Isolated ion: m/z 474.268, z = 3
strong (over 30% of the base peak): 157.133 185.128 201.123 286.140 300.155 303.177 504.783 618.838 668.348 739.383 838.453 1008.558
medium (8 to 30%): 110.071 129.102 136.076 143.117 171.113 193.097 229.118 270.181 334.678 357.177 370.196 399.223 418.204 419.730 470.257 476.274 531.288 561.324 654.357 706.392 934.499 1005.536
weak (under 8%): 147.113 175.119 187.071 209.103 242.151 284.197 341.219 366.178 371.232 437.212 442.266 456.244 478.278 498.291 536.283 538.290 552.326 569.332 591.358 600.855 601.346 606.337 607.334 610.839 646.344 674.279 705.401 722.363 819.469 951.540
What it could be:
- LADIGLVAHLDQR: near certain
PTMs: none | Chemical formula: C62H105N19O19 | Theoretical neutral mass: 1419.7834 Da | Backbone bonds with an ion: 12 of 12 | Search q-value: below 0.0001 | From protein: Serine/threonine protein kinase (Amuc_0078, B2ULD4) | Organism: Akkermansia muciniphila
Assigned peaks: imm H at 110.07, int IG-CO at 143.12, a2 at 157.13, int IG at 171.11, y1 at 175.12, b2 at 185.13, int AD at 187.07, int DI-CO at 201.12, int AH at 209.10, int DI at 229.12, int GLV at 270.18, int IGL at 284.20, int DIG at 286.14, b3 at 300.16, y2 at 303.18, y5^2+ at 334.68, int GLVA at 341.22, int LDQ at 357.18, int HLD at 366.18, y6^2+ at 370.20, int DIGL at 399.22, y3 at 418.20, y7^2+ at 419.73, int AHLD at 437.21, a5 at 442.27, b5 at 470.26, y8^2+ at 476.27, y9^2+ at 504.78, y4 at 531.29, y10^2+ at 561.32, y11^2+ at 618.84, y12^2+ at 654.36, y5 at 668.35, y6-NH3 at 722.36, y6 at 739.38, y7 at 838.45, y8 at 951.54, y9 at 1008.56

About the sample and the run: Sampled organism(s): Akkermansia muciniphila ATCC BAA-835. Experimental condition: strain: MucT (ATCC BAA-835); material: cells; medium: basal medium; treatment: vehicle control; time: 21 h. The protease used was trypsin. Precursors were fragmented using HCD; instrument: Orbitrap Exploris 480.